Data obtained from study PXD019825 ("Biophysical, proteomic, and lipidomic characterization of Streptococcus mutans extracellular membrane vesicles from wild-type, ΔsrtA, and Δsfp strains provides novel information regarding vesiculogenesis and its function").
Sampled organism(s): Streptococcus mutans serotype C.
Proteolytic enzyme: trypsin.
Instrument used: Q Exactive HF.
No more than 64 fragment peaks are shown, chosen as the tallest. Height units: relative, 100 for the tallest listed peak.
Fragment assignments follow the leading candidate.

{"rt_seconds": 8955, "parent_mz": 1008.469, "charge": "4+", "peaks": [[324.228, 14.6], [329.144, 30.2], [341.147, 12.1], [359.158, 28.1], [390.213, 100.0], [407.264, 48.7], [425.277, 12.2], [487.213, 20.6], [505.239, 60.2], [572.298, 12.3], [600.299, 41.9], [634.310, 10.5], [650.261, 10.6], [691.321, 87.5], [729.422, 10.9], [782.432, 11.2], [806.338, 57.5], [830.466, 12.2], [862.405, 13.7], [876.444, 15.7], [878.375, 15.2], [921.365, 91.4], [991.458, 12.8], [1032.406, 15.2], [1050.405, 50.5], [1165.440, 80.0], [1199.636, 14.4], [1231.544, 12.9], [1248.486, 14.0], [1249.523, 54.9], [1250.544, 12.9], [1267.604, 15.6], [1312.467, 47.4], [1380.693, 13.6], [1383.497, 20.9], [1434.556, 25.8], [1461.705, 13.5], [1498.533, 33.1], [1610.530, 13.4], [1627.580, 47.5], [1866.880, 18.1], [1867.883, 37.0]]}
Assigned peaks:
  390.213 y3
  505.239 y4
  691.321 y5
  806.338 y6
  921.365 y7
  1050.405 y8
  1165.440 y9
  1312.467 y10
  1383.497 y11
  1498.533 y12
  1627.580 y13
  359.158 b4
  487.213 b5
  600.299 b6
  878.375 b8
  991.458 b9
  1461.705 b13
  1866.880 b16
  1032.406 y8-18
  1610.530 y13-17
  341.147 b4-18
  1231.544 b11-18
  572.298 a6
  324.228 int. PII
  329.144 int. AEQ
  1867.883 b16+i
Best hit: SAAEQIDYIEELVNKYPIITIEDAM(ox)DEN(deam)DWDGWK
ID confidence: near certain
Backbone bonds with an ion: 18 of 33; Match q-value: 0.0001; Organism: Streptococcus mutans; Residues whose order the peaks leave open: S1-E4, D7-Y8, E10-V13, N14-Y16, P17-I21, G32-K34